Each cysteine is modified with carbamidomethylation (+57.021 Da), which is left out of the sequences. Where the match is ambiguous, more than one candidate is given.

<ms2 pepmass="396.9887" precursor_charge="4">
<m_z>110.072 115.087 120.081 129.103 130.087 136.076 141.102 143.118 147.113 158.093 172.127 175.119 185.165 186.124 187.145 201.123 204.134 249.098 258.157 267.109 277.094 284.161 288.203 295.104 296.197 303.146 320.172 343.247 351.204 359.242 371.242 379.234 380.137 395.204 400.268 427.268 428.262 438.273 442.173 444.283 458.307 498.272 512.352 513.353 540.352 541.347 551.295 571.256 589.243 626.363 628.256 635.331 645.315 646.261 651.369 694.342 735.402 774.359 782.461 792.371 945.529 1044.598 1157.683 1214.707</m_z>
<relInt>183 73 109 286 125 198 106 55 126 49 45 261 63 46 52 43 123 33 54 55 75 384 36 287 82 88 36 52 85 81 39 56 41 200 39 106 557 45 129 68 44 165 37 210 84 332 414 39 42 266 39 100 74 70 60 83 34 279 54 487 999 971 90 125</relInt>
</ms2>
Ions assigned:
175.119	y1
288.203	y2
626.363	y6
782.461	y7
945.529	y8
1044.598	y9
1157.683	y10
1214.707	y11
258.157	b2
371.242	b3
186.124	b3++
428.262	b4
541.347	b5
158.093	y1-NH3
343.247	a3
400.268	a4
513.353	a5
320.172	int(YR)
136.076	imm Y
Assignment: RTIGLVYRPGSPLR
Estimated confidence: almost certain, 99%
Alternatives: none
Mods: none | Chemical formula: C71H121N23O18 | Error: -0.2 ppm | Matched intensity: 46% | Bonds covered: 9 of 13 | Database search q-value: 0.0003 | Residues the ladder does not order: R1-T2, P9-P12

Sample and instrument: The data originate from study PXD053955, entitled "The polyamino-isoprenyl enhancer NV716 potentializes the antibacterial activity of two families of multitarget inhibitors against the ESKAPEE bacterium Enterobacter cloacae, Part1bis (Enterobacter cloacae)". Sample origin: Enterobacter cloacae. Conditions of this sample: strain: ATCC 23355; material: cell lysate; extract: streptavidin enrichment of click-labelled proteins. The protease here was trypsin. Note that the instrument was Q Exactive Plus. Processing: isotope clusters collapsed and converted to charge 1; other peaks left as measured.